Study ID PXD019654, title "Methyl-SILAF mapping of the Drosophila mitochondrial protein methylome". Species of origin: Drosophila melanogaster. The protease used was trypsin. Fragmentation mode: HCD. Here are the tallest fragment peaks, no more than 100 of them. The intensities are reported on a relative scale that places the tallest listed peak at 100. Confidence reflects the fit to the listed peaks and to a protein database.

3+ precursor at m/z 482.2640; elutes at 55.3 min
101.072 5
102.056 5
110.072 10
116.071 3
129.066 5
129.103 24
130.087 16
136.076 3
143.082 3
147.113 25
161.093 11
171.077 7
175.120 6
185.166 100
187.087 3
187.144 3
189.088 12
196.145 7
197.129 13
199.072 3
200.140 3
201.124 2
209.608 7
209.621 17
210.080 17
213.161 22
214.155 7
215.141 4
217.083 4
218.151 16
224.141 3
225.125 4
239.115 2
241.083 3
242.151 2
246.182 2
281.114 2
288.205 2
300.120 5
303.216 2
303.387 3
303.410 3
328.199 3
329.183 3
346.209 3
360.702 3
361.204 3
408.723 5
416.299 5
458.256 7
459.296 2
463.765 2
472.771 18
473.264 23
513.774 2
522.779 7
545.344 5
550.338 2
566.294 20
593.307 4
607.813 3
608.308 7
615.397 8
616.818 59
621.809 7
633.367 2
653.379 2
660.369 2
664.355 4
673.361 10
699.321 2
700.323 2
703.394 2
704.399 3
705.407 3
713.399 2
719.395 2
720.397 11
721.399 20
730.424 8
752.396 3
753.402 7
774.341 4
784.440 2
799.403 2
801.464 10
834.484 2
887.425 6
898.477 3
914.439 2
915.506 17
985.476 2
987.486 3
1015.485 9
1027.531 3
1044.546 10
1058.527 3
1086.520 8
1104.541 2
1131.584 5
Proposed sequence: VITSENAN[+0.9840]RIQAK
Certainty: very strong, 99%
Other candidates: n/a
Molecular formula: C60H105N19O22
Theoretical neutral mass: 1443.7682 Da
Precursor error: +1.4 ppm
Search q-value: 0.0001
Order not shown by the fragments: none
Assignments: y1 at 147.113 | y2 at 218.151 | y3 at 346.209 | y4 at 459.296 | y5 at 615.397 | y6 at 730.424 | y7 at 801.464 | y8 at 915.506 | y8++ at 458.256 | y9 at 1044.546 | y9++ at 522.779 | y10 at 1131.584 | y10++ at 566.294 | y11++ at 616.818 | y12++ at 673.361 | b2 at 213.161 | y1-H2O at 129.103 | y1-NH3 at 130.087 | y2-H2O at 200.140 | y2-NH3 at 201.124 | y3-H2O at 328.199 | y3-NH3 at 329.183 | y6-NH3 at 713.399 | y7-NH3 at 784.440 | y8-NH3 at 898.477 | y9-NH3 at 1027.531 | y9-H2O++ at 513.774 | y11-H2O++ at 607.813 | y11-NH3++ at 608.308 | y12-H2O++ at 664.355 | a2 at 185.166 | int TS-CO at 161.093 | int TS-H2O at 171.077 | int IT-CO at 187.144 | int TS at 189.088 | int IT-H2O at 197.129 | int SE-H2O at 199.072 | int IQ-CO at 214.155 | int IT at 215.141 | int SE at 217.083 | int IQ at 242.151 | Imm-Q at 101.072 | Imm-E at 102.056